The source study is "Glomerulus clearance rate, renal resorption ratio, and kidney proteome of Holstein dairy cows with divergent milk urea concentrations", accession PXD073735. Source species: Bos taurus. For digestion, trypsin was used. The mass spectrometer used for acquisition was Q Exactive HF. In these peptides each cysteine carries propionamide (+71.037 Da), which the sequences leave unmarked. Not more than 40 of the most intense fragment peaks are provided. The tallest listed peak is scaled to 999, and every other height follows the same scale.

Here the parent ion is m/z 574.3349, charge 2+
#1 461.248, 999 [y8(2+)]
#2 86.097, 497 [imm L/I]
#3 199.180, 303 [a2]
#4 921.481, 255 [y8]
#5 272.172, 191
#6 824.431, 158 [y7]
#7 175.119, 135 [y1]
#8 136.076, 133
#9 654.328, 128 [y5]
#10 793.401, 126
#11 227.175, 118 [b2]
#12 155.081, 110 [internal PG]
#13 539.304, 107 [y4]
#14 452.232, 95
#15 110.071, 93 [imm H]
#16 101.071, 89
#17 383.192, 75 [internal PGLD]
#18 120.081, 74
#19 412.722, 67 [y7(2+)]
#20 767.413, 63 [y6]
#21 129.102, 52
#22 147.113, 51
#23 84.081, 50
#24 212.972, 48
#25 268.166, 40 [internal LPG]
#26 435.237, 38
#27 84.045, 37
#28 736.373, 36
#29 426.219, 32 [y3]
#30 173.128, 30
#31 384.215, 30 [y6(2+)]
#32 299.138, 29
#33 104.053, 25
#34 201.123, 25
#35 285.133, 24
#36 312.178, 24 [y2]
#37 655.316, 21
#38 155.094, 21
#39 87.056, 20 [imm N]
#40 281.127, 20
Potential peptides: {"LLPGLDLNHR": "firm"}
Formula: C51H86N16O14 | Matched intensity: 73% | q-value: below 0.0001 | Organism: Bos taurus | Measured neutral mass: 1146.655 Da